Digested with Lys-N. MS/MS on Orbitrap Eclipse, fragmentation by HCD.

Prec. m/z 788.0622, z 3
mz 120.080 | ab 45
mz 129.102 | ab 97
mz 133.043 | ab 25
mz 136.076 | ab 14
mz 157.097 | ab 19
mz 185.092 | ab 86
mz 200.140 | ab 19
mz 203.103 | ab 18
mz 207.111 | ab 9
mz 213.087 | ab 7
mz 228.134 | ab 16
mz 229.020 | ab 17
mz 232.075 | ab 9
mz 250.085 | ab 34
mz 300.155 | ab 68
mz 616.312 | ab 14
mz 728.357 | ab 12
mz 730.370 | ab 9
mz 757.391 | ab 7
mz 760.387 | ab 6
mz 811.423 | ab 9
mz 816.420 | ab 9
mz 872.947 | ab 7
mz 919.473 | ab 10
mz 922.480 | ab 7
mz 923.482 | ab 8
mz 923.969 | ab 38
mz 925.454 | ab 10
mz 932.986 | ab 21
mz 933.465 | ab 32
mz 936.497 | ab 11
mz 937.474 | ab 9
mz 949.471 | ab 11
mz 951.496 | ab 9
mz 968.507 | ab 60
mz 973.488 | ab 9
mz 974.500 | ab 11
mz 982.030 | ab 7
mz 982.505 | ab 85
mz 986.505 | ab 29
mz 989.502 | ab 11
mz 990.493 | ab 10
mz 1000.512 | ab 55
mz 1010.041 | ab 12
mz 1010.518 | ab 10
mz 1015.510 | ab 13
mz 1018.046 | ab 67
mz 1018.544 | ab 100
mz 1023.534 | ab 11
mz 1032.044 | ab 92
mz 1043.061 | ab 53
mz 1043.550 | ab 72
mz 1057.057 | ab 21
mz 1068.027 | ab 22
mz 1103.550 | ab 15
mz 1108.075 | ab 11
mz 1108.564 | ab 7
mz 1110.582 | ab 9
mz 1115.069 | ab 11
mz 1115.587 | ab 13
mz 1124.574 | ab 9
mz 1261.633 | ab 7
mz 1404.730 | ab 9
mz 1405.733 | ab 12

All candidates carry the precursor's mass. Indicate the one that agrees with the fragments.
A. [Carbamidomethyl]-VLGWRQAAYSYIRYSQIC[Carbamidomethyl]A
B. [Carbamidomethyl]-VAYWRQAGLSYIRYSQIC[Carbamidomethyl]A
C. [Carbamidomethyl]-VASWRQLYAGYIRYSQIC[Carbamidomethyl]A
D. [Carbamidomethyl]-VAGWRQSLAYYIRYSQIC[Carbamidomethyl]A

The answer is [Carbamidomethyl]-VAYWRQAGLSYIRYSQIC[Carbamidomethyl]A, option B. Matched b and y fragment ions: 9 for A, 12 for B, 10 for C and 10 for D.

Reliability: 85%
Peak identities:
250.085: y2 +C[Carbamidomethyl]A
1010.518: y8
986.505: y16++
1068.027: y17++ +Y
1103.550: y18++ +A
157.097: b1 +[Carbamidomethyl]-V
228.134: b2 +A
989.502: b8
811.423: b13++
936.497: b15++ +YS
1000.512: b16++ +Q
1057.057: b17++ +I
232.075: y2-H2O
129.102: a1
200.140: a2
133.043: Imm-C(cam)
136.076: Imm-Y